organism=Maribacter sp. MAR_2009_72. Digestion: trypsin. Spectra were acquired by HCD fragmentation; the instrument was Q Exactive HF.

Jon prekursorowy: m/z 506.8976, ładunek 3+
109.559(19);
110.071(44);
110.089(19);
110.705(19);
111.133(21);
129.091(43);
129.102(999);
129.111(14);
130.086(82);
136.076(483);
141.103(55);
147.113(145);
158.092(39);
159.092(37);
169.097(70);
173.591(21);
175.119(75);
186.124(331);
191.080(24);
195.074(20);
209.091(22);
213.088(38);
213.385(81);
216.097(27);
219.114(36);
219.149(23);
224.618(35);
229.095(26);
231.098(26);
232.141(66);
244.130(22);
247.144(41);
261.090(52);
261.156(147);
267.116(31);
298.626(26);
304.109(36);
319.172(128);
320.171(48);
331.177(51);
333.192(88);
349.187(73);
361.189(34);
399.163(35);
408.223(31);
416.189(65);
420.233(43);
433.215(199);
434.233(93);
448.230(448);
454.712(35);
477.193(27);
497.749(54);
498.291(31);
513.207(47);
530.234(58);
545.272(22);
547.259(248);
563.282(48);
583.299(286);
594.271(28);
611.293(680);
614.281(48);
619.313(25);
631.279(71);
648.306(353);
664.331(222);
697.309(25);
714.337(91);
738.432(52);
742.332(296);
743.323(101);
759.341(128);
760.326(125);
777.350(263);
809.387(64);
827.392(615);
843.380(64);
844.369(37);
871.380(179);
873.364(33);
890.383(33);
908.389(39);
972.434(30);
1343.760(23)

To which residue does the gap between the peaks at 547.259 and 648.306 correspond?
Peak-to-peak difference 101.047; matches threonine (T), residue mass 101.048.

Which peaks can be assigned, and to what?
175.119 (y1 +R); 232.141 (y2 +G); 319.172 (y3 +S); 433.215 (y4 +N); 547.259 (y5 +N); 648.306 (y6 +T); 777.350 (y7 +E); 908.389 (y8 +M); 320.171 (b2 +RY); 448.230 (b3 +Q); 224.618 (b3++); 611.293 (b4 +Y); 742.332 (b5 +M); 871.380 (b6 +E); 972.434 (b7 +T); 158.092 (y1-NH3); 416.189 (y4-NH3); 530.234 (y5-NH3); 631.279 (y6-NH3); 759.341 (y7-H2O); 760.326 (y7-NH3); 890.383 (y8-H2O); 594.271 (b4-NH3); 129.111 (a1); 420.233 (a3); 583.299 (a4); 714.337 (a5); 843.380 (a6); 213.088 (ET-H2O internal); 216.097 (TN internal); 229.095 (NN internal); 231.098 (ET internal); 261.090 (ME internal); 136.076 (Y immonium)

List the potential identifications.
* RYQYMETNNSGR - very high

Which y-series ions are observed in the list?
y1, y2, y3, y4, y5, y6, y7 and y8.

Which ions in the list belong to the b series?
b2, b3, b4, b5, b6 and b7.

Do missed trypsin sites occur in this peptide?
Total missed: 1 (after R1).